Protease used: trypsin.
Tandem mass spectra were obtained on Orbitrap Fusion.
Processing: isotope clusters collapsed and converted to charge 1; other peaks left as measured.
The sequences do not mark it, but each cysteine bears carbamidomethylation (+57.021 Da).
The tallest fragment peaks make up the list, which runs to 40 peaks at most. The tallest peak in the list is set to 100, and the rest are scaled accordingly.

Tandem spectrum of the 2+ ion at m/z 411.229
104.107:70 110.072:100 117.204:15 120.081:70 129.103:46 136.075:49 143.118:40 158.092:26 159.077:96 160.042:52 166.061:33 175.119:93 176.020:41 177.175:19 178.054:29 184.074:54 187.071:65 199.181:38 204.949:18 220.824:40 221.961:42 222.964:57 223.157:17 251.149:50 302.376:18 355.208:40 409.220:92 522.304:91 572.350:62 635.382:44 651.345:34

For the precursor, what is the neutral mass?
820.443 Da. Working: subtract the proton mass 1.00728 from the m/z, then multiply by 2.

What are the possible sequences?
#1 DALLAYR 0.95

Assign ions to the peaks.
175.119 = y1, 409.220 = y3, 522.304 = y4, 187.071 = b2, 158.092 = y1-NH3, 159.077 = a2, 136.075 = imm(Y)

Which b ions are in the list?
b2.